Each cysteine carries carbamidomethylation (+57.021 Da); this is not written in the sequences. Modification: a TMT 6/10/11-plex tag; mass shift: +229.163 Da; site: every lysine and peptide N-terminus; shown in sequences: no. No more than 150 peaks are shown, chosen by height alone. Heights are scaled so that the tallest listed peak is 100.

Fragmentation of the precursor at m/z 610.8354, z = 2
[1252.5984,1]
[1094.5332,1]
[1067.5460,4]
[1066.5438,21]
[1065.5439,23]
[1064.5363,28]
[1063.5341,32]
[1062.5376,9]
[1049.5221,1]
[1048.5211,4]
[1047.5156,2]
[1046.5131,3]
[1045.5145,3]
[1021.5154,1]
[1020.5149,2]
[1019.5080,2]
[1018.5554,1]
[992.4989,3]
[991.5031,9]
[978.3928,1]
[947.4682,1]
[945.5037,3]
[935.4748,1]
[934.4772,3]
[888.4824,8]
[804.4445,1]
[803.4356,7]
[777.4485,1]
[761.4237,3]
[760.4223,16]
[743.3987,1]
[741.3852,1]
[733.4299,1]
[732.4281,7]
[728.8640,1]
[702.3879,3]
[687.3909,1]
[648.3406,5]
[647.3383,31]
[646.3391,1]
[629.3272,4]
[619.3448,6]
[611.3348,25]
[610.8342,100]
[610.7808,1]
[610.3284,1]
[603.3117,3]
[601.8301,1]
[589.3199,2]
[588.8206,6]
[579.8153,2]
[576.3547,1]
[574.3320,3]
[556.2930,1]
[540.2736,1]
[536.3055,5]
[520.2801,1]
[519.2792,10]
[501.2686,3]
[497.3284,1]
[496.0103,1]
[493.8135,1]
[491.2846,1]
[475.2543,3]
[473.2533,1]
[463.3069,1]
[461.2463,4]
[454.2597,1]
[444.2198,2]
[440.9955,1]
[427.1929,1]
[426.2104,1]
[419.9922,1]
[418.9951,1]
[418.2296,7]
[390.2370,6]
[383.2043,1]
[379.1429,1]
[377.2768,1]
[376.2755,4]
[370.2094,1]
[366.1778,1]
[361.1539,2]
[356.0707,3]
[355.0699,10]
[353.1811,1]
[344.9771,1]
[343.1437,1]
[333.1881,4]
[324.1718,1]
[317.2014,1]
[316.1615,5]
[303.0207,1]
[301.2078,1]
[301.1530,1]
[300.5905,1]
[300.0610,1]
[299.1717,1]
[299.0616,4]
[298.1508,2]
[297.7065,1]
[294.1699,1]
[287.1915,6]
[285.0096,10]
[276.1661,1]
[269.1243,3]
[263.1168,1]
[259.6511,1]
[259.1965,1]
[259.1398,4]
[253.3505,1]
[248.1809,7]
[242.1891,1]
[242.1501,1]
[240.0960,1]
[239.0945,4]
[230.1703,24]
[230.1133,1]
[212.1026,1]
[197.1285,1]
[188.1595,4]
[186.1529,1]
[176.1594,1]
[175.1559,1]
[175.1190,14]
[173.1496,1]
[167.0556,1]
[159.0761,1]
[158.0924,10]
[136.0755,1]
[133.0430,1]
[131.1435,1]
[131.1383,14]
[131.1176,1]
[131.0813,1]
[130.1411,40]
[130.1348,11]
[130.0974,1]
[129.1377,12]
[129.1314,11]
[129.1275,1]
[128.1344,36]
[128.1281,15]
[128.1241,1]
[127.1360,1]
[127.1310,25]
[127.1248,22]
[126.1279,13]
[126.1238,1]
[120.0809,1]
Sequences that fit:
* GMTQLQGTR [near certain]
PTMs: only the fixed ones
Elemental formula: C47[13C]4H90N15[15N]O16S
Monoisotopic mass: 1219.6546 Da
Precursor error: +1.4 ppm
Backbone bonds with an ion: 8 of 8
Taxon: Homo sapiens
Neutral mass: 1219.656 Da
Order not shown by the fragments: none
Interpreted peaks: 175.1190 (y1 +R), 276.1661 (y2 +T), 333.1881 (y3 +G), 461.2463 (y4 +Q), 574.3320 (y5 +L), 702.3879 (y6 +Q), 803.4356 (y7 +T), 934.4772 (y8 +M), 287.1915 (b1 +G), 418.2296 (b2 +M), 519.2792 (b3 +T), 647.3383 (b4 +Q), 760.4223 (b5 +L), 888.4824 (b6 +Q), 945.5037 (b7 +G), 158.0924 (y1-NH3), 259.1398 (y2-NH3), 316.1615 (y3-NH3), 444.2198 (y4-NH3), 501.2686 (b3-H2O), 629.3272 (b4-H2O), 743.3987 (b5-NH3), 259.1965 (a1), 390.2370 (a2), 491.2846 (a3), 619.3448 (a4), 732.4281 (a5), 601.8301 (precursor-H2O++), 610.8342 (precursor++), 131.0813 (int(GT-CO)), 159.0761 (int(GT)), 212.1026 (int(TQ-H2O)), 230.1133 (int(TQ)), 242.1501 (int(QL)), 299.1717 (int(LQG)), 343.1437 (int(MTQ-H2O)), 361.1539 (int(MTQ)), 370.2094 (int(QLQ)), 230.1703 (cleaved tag), 126.1238 (tag reporter), 126.1279 (tag reporter), 127.1248 (tag reporter), 127.1310 (tag reporter), 127.1360 (tag reporter), 128.1241 (tag reporter), 128.1281 (tag reporter), 128.1344 (tag reporter), 129.1275 (tag reporter), 129.1314 (tag reporter), 129.1377 (tag reporter), 130.1348 (tag reporter), 130.1411 (tag reporter), 131.1383 (tag reporter), 131.1435 (tag reporter), 520.2801 (b3 isotope), 611.3348 (precursor++ isotope), 648.3406 (b4 isotope), 733.4299 (a5 isotope), 761.4237 (b5 isotope), 804.4445 (y7 isotope), 935.4748 (y8 isotope)

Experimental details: Organism: Homo sapiens. Sample details: material: lung tissue; clinical group: never-smoker lung adenocarcinoma without EGFR or ALK alteration; extract: tryptic peptides, high-pH reversed-phase fraction, global proteome; fraction: 20. The digest was prepared with trypsin. Precursors were fragmented using HCD; instrument: Q Exactive.